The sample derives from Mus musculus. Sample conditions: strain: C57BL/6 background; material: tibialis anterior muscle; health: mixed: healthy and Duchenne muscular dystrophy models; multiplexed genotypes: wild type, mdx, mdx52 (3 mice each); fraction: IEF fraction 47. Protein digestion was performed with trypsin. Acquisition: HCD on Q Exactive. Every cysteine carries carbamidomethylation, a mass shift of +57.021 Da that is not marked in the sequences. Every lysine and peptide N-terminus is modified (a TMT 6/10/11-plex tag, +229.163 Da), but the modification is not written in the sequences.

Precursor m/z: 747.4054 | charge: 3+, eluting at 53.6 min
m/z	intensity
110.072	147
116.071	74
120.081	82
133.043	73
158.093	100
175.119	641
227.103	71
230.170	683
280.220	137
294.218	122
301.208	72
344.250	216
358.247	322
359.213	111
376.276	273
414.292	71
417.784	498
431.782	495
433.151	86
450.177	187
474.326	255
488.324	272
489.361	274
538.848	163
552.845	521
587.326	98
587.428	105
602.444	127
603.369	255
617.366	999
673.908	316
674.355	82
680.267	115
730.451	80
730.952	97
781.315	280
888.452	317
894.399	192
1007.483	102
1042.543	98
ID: KQFLEELLTTQ[Deamidated]CDR
Reliability: 0.98
Lower-ranked matches: none in contention
Modified residues: deamidation on Q11; Chemical formula: C92[13C]8H164N22[15N]2O31S; Calculated monoisotopic mass: 2239.1924 Da; Explained intensity: 64%; Bond coverage: 11 of 13; Neutral mass: 2239.194 Da
Fragment matches: 175.119 (y1); 450.177 (y3); 680.267 (y5); 781.315 (y6); 894.399 (y7); 1007.483 (y8); 587.428 (b1); 294.218 (b1^2); 358.247 (b2^2); 431.782 (b3^2); 488.324 (b4^2); 552.845 (b5^2); 617.366 (b6^2); 673.908 (b7^2); 730.451 (b8^2); 158.093 (y1-NH3); 433.151 (y3-NH3); 120.081 (Imm-F); 133.043 (Imm-C(cam)); 230.170 (cleaved tag); 730.952 (b8^2 M+1)